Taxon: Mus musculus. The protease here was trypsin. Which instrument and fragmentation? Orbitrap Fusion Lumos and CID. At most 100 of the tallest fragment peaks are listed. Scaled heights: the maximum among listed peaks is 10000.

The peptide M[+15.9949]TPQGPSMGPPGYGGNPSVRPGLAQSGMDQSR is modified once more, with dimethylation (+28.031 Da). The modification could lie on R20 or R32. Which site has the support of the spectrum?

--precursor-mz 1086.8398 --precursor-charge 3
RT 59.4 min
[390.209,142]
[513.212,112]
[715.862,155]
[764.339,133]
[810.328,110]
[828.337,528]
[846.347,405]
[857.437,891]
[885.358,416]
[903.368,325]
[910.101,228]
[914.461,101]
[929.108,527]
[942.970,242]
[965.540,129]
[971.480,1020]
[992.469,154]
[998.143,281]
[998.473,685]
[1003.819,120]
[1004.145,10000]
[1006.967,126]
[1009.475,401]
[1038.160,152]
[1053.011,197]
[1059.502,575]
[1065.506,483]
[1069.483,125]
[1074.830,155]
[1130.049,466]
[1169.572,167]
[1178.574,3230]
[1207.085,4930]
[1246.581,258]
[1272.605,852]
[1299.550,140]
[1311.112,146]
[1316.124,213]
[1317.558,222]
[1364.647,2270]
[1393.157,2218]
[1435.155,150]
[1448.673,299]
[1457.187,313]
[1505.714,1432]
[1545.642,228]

A fit to y_3 at 390.209, y_12 at 1246.581 and b_29²⁺ at 1435.155 is obtained with R20 and not with R32. Site: R20. Peptide: M[+15.9949]TPQGPSMGPPGYGGNPSVR[+28.0313]PGLAQSGMDQSR.

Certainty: fairly confident
Peaks accounted for: 390.209 = y_3 | 513.212 = b_5-H2O | 715.862 = y_13²⁺ | 828.337 = b_8-H2O | 846.347 = b_8 | 857.437 = y_16²⁺ | 885.358 = b_9-H2O | 903.368 = b_9 | 914.461 = y_17²⁺ | 942.970 = y_18²⁺ | 971.480 = y_19²⁺ | 1004.145 = y_30³⁺ | 1006.967 = b_20²⁺ | 1053.011 = y_20²⁺ | 1065.506 = prec-CH4SO³⁺ | 1130.049 = y_22²⁺ | 1169.572 = y_23-H2O²⁺ | 1178.574 = y_23²⁺ | 1207.085 = y_24²⁺ | 1246.581 = y_12 | 1272.605 = y_25²⁺ | 1299.550 = b_13-H2O | 1316.124 = y_26²⁺ | 1317.558 = b_13 | 1364.647 = y_27²⁺ | 1393.157 = y_28²⁺ | 1435.155 = b_29²⁺ | 1448.673 = y_29-NH3²⁺ | 1457.187 = y_29²⁺ | 1505.714 = y_30²⁺ | 1545.642 = b_16